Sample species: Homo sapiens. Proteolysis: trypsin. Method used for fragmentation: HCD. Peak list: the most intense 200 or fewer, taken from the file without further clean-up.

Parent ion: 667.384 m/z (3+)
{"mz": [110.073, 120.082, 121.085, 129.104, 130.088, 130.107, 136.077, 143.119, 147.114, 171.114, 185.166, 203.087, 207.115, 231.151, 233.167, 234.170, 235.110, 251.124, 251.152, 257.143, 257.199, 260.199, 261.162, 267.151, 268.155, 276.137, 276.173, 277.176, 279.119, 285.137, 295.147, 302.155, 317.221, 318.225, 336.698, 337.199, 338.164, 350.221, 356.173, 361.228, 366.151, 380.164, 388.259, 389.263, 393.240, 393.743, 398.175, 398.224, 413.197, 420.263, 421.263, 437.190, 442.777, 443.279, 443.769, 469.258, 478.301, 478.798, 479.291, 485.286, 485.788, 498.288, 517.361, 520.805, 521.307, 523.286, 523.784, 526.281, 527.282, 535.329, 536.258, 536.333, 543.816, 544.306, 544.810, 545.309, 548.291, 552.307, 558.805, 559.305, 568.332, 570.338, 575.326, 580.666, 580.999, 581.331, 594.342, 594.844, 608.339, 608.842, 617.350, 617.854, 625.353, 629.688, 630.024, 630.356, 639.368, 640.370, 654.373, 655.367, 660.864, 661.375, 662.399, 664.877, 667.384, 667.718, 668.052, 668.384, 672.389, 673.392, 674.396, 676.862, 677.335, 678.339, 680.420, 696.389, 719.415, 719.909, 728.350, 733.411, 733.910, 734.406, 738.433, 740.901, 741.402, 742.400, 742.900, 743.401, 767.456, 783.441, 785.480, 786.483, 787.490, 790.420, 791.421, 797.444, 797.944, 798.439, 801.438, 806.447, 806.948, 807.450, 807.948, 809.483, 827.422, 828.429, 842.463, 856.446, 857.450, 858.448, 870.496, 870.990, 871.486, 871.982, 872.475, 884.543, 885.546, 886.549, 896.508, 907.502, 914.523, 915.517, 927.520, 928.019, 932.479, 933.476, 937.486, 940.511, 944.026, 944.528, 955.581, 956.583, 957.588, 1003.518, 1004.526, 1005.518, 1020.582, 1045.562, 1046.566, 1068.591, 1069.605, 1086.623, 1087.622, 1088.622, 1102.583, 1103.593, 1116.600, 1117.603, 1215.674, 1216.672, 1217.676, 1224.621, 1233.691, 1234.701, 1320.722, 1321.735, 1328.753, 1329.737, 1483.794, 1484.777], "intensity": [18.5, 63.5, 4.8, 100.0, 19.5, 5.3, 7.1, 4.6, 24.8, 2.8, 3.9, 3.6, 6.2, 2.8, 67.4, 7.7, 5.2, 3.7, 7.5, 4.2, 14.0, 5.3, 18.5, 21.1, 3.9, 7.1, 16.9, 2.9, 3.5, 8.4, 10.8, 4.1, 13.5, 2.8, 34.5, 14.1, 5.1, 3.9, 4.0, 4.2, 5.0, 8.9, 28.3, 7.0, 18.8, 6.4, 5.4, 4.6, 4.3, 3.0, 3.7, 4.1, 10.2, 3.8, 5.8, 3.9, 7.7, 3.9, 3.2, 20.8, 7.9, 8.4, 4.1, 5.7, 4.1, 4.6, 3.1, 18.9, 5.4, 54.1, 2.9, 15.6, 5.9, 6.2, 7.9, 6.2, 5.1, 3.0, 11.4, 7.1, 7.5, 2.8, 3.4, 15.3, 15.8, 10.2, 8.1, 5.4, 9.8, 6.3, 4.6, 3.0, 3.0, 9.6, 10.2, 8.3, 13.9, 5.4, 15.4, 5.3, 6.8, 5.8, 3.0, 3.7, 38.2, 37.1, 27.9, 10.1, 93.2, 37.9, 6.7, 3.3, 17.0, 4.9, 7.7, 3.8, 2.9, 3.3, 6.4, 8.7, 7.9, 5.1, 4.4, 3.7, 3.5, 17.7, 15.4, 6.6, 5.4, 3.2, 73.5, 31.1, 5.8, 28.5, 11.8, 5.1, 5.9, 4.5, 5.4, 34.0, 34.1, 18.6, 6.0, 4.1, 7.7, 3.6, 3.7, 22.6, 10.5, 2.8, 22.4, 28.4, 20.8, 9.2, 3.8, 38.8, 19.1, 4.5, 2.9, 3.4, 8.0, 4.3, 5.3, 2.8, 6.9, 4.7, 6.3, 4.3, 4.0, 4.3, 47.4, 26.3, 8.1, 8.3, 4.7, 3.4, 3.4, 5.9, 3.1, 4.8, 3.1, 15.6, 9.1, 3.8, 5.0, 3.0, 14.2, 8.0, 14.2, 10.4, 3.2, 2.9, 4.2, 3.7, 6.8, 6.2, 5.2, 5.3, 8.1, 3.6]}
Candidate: LFKKYSFMAVIHFAGLK, 99%
Mods: none | Chemical formula: C99H150N22O20S | Calculated mass: 1999.1117 Da | Taxon: Homo sapiens | Observed mass: 1999.130 Da | Residues whose order the peaks leave open: none
Assignments: H immonium = 110.073 | F immonium = 120.082 | F immonium isotope = 121.085 | y1-H2O = 129.104 | y1-NH3 = 130.088 | y1-H2O isotope = 130.107 | Y immonium = 136.077 | internal AV-CO = 143.119 | y1 = 147.114 | internal AV = 171.114 | internal MA = 203.087 | internal SF-CO = 207.115 | a2 = 233.167 | a2 isotope = 234.170 | internal SF = 235.110 | internal FM-CO = 251.124 | internal IH = 251.152 | internal HF-CO = 257.143 | internal KK = 257.199 | y2 = 260.199 | b2 = 261.162 | internal FAG = 276.137 | internal FK = 276.173 | internal FK isotope = 277.176 | internal FM = 279.119 | internal HF = 285.137 | internal MAV = 302.155 | y3 = 317.221 | y3 isotope = 318.225 | y6^2+ = 336.698 | y6^2+ isotope = 337.199 | internal VIH = 350.221 | internal HFA = 356.173 | internal SFM = 366.151 | internal YSF-H2O = 380.164 | y4 = 388.259 | y4 isotope = 389.263 | y7^2+ = 393.240 | y7^2+ isotope = 393.743 | internal YSF = 398.175 | internal IHF = 398.224 | internal HFAG = 413.197 | internal KKY = 420.263 | internal AVIH = 421.263 | internal SFMA = 437.190 | y8^2+ = 442.777 | y8^2+ isotope = 443.279 | internal IHFA = 469.258 | b8^2+ = 523.286 | b8^2+ isotope = 523.784 | y5 = 535.329 | y5 isotope = 536.333 | y10^2+ = 543.816 | b9^2+ = 558.805 | b9^2+ isotope = 559.305 | y15^3+ = 580.666 | y15^3+ isotope = 580.999 | y15^3+ 2nd isotope = 581.331 | b10^2+ = 608.339 | b10^2+ isotope = 608.842 | y11^2+ = 617.350 | y11^2+ isotope = 617.854 | y16^3+ = 629.688 | y16^3+ isotope = 630.024 | y16^3+ 2nd isotope = 630.356 | y6-NH3 = 655.367 | y12^2+ = 660.864 | precursor-H2O^3+ = 661.375 | b11^2+ = 664.877 | precursor^3+ = 667.384 | precursor^3+ isotope = 667.718 | precursor^3+ 2nd isotope = 668.052 | precursor^3+ 3rd isotope = 668.384 | y6 = 672.389 | y6 isotope = 673.392 | y6 2nd isotope = 674.396 | b5 = 680.420 | b12^2+ = 733.411 | b12^2+ isotope = 733.910 | b12^2+ 2nd isotope = 734.406 | y13^2+ = 742.400 | y13^2+ isotope = 742.900 | y13^2+ 2nd isotope = 743.401 | b6 = 767.456 | y7 = 785.480 | y7 isotope = 786.483 | y7 2nd isotope = 787.490 | y14-H2O^2+ = 797.444 | b13-H2O^2+ = 797.944 | b13-H2O^2+ isotope = 798.439 | y14^2+ = 806.447 | y14^2+ isotope = 806.948 | y14^2+ 2nd isotope = 807.450 | y14^2+ 3rd isotope = 807.948 | b14^2+ = 842.463 | y15^2+ = 870.496 | y15^2+ isotope = 870.990 | y15^2+ 2nd isotope = 871.486 | y15^2+ 3rd isotope = 871.982 | y8 = 884.543 | y8 isotope = 885.546 | y8 2nd isotope = 886.549 | b7-H2O = 896.508 | b7 = 914.523 | b16^2+ = 927.520 | b16^2+ isotope = 928.019 | y16^2+ = 944.026 | y16^2+ isotope = 944.528 | y9 = 955.581 | y9 isotope = 956.583 | y9 2nd isotope = 957.588 | b8 = 1045.562 | b8 isotope = 1046.566 | y10 = 1086.623 | y10 isotope = 1087.622 | y10 2nd isotope = 1088.622 | b9 = 1116.600 | b9 isotope = 1117.603 | b10 = 1215.674 | b10 isotope = 1216.672 | b10 2nd isotope = 1217.676 | y11 = 1233.691 | y11 isotope = 1234.701 | y12 = 1320.722 | y12 isotope = 1321.735 | b11 = 1328.753 | y13 = 1483.794